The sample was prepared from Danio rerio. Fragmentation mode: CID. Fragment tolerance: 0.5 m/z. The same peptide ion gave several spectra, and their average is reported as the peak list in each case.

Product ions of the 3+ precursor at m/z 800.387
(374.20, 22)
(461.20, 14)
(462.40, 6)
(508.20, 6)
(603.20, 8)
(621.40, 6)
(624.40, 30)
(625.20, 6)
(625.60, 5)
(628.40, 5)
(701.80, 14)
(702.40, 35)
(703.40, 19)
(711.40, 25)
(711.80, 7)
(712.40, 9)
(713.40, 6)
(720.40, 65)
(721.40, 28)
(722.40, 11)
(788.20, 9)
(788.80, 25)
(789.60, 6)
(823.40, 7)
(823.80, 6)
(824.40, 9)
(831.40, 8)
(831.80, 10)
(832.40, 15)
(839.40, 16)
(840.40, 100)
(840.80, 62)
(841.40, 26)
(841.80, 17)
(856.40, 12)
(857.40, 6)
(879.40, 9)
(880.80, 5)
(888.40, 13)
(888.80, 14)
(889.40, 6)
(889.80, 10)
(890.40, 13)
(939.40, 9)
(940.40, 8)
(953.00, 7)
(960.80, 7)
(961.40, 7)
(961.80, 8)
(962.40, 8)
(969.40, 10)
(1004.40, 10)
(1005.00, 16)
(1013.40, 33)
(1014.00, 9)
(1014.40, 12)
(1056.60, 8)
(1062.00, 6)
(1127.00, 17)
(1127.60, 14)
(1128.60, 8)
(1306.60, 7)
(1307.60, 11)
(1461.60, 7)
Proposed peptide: MGTAM[Oxidation]LVPTQEGDLDLSYSNLK
Confidence: 0.65
Next best: M[Oxidation]GTAMLVPTQEGDLDLSYSNLK [0.25]
Localization is not certain.
Annotated peaks for the first candidate:
374.20: y3
461.20: y4
508.20: b5
603.20: b6-H2O
621.40: b6
624.40: y5
702.40: b7-H2O
703.40: b7-H2O 13C
711.40: y6
720.40: b7
721.40: b7 13C
788.80: b15++
824.40: y7
831.40: y15-H2O++
840.40: y15++
879.40: b17-H2O++
888.80: b17++
890.40: y16++ or a9
939.40: y8
1004.40: b19-H2O++
1013.40: b19++
1127.00: b21++